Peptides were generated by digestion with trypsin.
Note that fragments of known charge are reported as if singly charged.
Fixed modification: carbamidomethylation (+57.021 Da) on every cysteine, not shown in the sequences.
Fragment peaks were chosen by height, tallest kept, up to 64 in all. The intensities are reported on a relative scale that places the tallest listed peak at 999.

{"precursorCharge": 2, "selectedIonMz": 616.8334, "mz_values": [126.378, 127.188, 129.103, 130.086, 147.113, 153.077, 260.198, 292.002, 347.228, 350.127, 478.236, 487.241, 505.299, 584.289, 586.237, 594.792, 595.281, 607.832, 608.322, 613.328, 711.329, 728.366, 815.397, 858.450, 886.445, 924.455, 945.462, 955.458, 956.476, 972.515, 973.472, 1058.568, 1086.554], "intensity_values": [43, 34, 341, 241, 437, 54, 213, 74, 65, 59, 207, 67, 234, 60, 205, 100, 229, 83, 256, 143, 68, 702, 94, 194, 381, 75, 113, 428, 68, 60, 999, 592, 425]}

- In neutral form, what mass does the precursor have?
  1231.652 Da, which is the difference m/z − 1.00728 multiplied by 2.

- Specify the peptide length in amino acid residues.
  A total of 11 residues.

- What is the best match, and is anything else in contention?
  RQNTIDSASIK
Estimated confidence: 0.99

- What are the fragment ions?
  y1-H2O 129.103 | y1-NH3 130.086 | y1 147.113 | y2 260.198 | y3 347.228 | b9-H2O 2+ 478.236 | b9 2+ 487.241 | y5 505.299 | p-H2O 2+ 607.832 | p-NH3 2+ 608.322 | b6 728.366 | b7 815.397 | a8 858.450 | b8 886.445 | b9-H2O 955.458 | b9 973.472 | a10 1058.568 | b10 1086.554

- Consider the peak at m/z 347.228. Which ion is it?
  It is y3 at m/z 347.228: the last 3 residues (SIK), charge 1+.

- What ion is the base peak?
  m/z 973.472: b9, the first 9 residues (RQNTIDSAS), charge 1+.

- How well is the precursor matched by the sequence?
  The error is +0.1 ppm relative to the theoretical m/z of 616.8333.

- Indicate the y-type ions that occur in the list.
  y1, y2, y3 and y5.